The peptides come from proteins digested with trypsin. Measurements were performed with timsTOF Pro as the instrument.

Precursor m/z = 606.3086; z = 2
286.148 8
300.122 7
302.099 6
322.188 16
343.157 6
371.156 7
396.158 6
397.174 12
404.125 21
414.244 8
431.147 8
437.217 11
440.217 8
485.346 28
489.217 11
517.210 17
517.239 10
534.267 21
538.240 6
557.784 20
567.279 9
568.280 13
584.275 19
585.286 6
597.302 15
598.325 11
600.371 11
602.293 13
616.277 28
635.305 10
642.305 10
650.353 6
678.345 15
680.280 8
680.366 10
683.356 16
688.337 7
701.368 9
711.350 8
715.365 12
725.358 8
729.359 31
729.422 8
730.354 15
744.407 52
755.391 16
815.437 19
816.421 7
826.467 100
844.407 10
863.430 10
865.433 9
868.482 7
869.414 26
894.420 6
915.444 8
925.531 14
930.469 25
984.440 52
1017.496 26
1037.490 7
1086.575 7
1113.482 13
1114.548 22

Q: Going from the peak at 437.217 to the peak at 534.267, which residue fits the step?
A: The interval measures 97.050 and matches proline (P), residue mass 97.053.

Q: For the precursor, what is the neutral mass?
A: 1210.603 Da, found by subtracting 1.00728 from the m/z and multiplying the difference by 2.

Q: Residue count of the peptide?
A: Its length is 11 residues.

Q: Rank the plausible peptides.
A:
  PPSDAPLPFDR | 99%

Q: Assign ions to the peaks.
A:
300.12 → int(PSD)
371.16 → int(PSDA)
397.17 → b4
437.22 → y3
517.24 → y4-NH3
534.27 → y4
557.78 → y10²⁺
597.30 → precursor-H2O²⁺
650.35 → a7
678.35 → b7
744.41 → y6
815.44 → y7
930.47 → y8
1017.50 → y9
1037.49 → b10
1114.55 → y10

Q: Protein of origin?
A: Complement C1q tumor necrosis factor-related protein 5 (C1QTNF5, Q9BXJ0), residues 117 to 127.

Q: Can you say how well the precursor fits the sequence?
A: The theoretical value, m/z 606.3064, yields a relative error of +3.6 ppm.

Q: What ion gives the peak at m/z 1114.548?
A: For m/z 1114.548, the assignment is y10: the last 10 residues (PSDAPLPFDR), charge 1+.